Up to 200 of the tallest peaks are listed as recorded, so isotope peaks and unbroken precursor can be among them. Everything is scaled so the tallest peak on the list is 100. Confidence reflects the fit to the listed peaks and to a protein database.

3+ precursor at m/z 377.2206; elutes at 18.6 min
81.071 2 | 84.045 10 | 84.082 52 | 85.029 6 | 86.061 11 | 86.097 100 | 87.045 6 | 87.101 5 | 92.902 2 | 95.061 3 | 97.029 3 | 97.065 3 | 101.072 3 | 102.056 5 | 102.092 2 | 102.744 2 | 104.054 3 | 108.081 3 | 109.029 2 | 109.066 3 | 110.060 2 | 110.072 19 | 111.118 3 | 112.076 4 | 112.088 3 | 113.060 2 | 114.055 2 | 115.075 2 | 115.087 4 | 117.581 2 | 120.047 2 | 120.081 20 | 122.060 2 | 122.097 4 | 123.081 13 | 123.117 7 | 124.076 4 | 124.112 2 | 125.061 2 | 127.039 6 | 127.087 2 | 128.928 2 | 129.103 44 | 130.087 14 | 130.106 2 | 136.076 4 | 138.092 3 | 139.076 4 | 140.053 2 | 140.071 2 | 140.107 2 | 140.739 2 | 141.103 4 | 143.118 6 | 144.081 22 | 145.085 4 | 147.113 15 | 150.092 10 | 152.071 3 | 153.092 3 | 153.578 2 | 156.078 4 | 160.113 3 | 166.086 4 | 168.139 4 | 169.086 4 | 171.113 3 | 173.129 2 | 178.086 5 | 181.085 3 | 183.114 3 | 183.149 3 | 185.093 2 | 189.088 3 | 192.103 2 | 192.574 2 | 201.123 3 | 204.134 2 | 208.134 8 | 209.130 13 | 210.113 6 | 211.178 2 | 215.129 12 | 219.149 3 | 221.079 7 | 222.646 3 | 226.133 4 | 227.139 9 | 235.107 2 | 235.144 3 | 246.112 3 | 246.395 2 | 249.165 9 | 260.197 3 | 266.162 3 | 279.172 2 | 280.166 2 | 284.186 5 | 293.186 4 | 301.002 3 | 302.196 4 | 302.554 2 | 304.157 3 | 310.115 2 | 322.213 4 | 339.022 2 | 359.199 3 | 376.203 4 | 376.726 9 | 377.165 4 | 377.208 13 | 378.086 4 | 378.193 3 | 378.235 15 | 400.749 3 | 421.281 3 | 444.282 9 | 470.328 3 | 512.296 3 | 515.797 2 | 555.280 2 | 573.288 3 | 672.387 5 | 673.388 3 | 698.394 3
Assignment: IDTKDLPSLK (98%)
Formula: C50H88N12O17
Calculated mass: 1128.6390 Da
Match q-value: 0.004
Protein's organism: Nitrospira moscoviensis
Peak assignments: 86.097 (immonium L/I) | 84.082 (immonium K-NH3) | 129.103 (y(1)-H2O+) | 147.113 (y(1)+) | 130.087 (y(1)-NH3+) | 444.282 (y(4)+) | 87.101 (immonium L/I M+1) | 672.387 (y(6)+) | 201.123 (a(2)+) | 400.749 (y(7)++) | 673.388 (y(6)+ M+1) | 573.288 (b(5)+) | 260.197 (y(2)+) | 222.646 (y(4)++) | 130.106 (y(1)-H2O+ M+1) | 555.280 (b(5)-H2O+)

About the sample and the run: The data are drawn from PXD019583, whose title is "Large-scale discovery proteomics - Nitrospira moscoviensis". Derived from Nitrospira moscoviensis. Digest: trypsin. The instrument in this experiment was Q Exactive.